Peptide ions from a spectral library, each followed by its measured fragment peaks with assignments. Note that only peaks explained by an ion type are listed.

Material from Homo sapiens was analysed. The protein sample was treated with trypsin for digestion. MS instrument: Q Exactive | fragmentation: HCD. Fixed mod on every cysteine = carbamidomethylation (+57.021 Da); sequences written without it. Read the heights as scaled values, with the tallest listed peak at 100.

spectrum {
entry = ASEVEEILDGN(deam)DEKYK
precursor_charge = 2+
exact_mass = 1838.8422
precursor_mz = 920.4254
#m/z | abundance (%) | label
129.102 | 100.0 | y1-H2O
130.086 | 11.6 | y1-NH3
131.081 | 11.3 | a2
136.075 | 29.8 | imm. Y
141.065 | 31.9 | b2-H2O
147.112 | 20.5 | y1
159.076 | 21.5 | b2
199.071 | 18.4 | internal-SE-H2O
201.123 | 19.1 | internal-EV-CO
217.081 | 19.5 | internal-SE
229.118 | 25.0 | internal-EV
240.133 | 26.1 | internal-EK-H2O
241.082 | 8.4 | internal-EE-H2O
258.144 | 8.5 | internal-EK
259.091 | 22.6 | internal-EE
270.108 | 65.1 | b3-H2O
288.081 | 6.1 | internal-DGN(deam)
288.118 | 35.4 | b3
310.175 | 19.1 | y2
316.150 | 8.5 | internal-SEV
358.161 | 15.9 | internal-EVE
387.187 | 14.1 | b4
438.272 | 9.4 | y3
516.230 | 9.3 | b5
567.313 | 18.7 | y4
627.258 | 8.7 | b6-H2O
645.268 | 17.3 | b6
682.339 | 26.7 | y5
758.354 | 11.7 | b7
797.364 | 11.7 | y6
854.386 | 46.3 | y7
911.919 | 6.4 | prec-NH3++
969.414 | 30.2 | y8
986.464 | 6.8 | b9
1064.481 | 6.6 | y9-H2O
1082.495 | 46.6 | y9
1195.580 | 19.8 | y10
1324.619 | 14.6 | y11
1453.670 | 15.2 | y12
}
Confidence in the match: secure, 99%